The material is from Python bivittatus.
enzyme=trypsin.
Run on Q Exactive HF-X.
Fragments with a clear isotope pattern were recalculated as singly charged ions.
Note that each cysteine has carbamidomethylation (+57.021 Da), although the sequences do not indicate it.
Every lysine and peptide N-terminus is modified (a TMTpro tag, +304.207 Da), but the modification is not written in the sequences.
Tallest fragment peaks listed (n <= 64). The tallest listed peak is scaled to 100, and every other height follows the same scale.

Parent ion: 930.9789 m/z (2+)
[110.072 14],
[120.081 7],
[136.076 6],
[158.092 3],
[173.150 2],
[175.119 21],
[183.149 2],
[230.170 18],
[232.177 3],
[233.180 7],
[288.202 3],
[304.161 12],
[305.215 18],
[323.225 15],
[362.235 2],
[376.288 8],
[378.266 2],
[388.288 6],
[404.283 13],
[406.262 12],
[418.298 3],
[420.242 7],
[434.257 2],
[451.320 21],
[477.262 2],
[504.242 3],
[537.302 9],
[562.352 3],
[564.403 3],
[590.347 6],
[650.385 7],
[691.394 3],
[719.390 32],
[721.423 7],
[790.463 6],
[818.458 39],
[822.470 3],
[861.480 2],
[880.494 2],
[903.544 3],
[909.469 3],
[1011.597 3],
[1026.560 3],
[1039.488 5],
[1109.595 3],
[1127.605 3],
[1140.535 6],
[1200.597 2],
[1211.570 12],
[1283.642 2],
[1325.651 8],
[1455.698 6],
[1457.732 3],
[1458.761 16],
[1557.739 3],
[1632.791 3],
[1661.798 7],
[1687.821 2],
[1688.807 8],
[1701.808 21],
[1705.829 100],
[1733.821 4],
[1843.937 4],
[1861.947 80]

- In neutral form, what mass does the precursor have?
  Neutral mass: 1859.943 Da; formula: (m/z − 1.00728) × 2.

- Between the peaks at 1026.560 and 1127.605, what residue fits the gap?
  It works out to 101.045, which fits threonine (T) (residue mass 101.048).

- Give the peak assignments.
  175.119 [y1], 304.161 [y2], 504.242 [y4], 1039.488 [y9], 1140.535 [y10], 1211.570 [y11], 1455.698 [y13], 406.262 [b1], 537.302 [b2], 650.385 [b3], 721.423 [b4], 822.470 [b5], 1026.560 [b7], 1127.605 [b8], 158.092 [y1-NH3], 861.480 [b6-H2O], 1109.595 [b8-H2O], 378.266 [a1], 120.081 [imm(F)], 305.215 [cleaved tag]

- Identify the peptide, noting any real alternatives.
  {"TMLATGFTMVAEER": "99%"}

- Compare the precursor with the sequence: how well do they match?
  Calculation gives m/z 930.9796, hence an error of -0.7 ppm.

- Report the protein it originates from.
  Cation-dependent mannose-6-phosphate receptor (M6PR, A0A9F2Q4G8), residues 149 to 162.

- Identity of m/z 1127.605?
  The signal at m/z 1127.605 is annotated b8: the first 8 residues (TMLATGFT), charge 1+.